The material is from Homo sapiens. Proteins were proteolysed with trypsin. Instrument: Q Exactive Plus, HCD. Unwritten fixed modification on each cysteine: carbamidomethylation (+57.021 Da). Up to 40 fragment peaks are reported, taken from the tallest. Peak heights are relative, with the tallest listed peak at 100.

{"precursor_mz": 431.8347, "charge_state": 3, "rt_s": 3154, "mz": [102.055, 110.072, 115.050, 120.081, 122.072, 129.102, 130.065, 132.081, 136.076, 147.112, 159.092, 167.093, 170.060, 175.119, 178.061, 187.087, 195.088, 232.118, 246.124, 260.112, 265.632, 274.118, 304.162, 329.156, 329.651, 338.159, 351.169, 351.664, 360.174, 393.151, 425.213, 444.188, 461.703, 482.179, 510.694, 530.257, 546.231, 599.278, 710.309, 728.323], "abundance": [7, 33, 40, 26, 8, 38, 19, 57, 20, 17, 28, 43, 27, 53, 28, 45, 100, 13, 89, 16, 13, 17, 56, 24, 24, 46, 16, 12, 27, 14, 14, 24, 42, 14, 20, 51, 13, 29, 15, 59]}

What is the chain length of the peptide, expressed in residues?
10 residues in total.

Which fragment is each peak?
mz,ion
175.119,y1
304.162,y2
530.257,y4
265.632,y4++
482.179,y7++
510.694,y8++
274.118,b2
599.278,y5-H3PO4
728.323,y6-H3PO4
461.703,y8-H3PO4++
246.124,a2
167.093,int. GH-CO
195.088,int. GH
102.055,imm E
110.072,imm H
159.092,imm W

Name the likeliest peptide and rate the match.
SWGHES[Phospho]PEER
Certainty: 0.99

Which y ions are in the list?
y1, y2, y4, y7 and y8.

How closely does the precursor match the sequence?
We calculate m/z 431.8347, so the error is 0.0 ppm.

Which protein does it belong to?
G patch domain-containing protein 8 (GPATCH8, Q9UKJ3), residues 1009 to 1018.